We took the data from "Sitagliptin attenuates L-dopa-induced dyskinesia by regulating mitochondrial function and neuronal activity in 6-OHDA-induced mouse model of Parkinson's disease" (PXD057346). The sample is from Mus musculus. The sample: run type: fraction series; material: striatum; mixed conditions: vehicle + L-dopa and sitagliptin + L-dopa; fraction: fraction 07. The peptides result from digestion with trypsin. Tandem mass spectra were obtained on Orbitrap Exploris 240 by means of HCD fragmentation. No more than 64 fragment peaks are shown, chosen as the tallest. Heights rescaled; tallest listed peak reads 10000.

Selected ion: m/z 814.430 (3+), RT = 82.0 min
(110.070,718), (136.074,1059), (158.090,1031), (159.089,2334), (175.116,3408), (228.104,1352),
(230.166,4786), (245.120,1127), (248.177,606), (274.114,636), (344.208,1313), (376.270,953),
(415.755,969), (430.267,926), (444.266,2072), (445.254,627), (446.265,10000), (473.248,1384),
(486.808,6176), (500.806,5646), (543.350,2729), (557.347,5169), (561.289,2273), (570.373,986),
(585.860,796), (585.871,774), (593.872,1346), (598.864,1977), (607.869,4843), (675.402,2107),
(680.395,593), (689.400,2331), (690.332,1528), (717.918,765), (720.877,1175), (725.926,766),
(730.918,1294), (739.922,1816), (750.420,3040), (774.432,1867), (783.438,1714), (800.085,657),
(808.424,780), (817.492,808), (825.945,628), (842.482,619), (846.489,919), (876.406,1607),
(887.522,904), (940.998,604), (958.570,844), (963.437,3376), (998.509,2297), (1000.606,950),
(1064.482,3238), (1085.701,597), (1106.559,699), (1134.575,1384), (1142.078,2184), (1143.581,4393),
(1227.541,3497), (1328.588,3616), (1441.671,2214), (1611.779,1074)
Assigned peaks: 175.116: y1, 446.265: y4, 561.289: y5, 690.332: y6, 876.406: y7, 963.437: y8, 1064.482: y9, 1227.541: y10, 1328.588: y11, 1441.671: y12, 1611.779: y14, 344.208: b1, 473.248: b2, 415.755: b3++, 887.522: b4, 444.266: b4++, 1000.606: b5, 500.806: b5++, 557.347: b6++, 607.869: b7++, 689.400: b8++, 739.922: b9++, 783.438: b10++, 940.998: b12++, 998.509: b13++, 158.090: y1-NH3, 245.120: y2-NH3, 598.864: b7-H2O++, 680.395: b8-H2O++, 730.918: b9-H2O++, 774.432: b10-H2O++, 445.254: a2, 808.424: precursor-H2O+++, 274.114: internal-SW, 136.074: immonium Y, 159.089: immonium W, 230.166: intact tag
ID: (+229.16)-NEK(+229.16)GLLTYTSWEDALSR, 0.99
Elemental formula: C103[13C]8H175N25[15N]2O34; Monoisotopic mass: 2440.3004 Da; Intensity explained: 69%; Cleavages seen: 14 of 16; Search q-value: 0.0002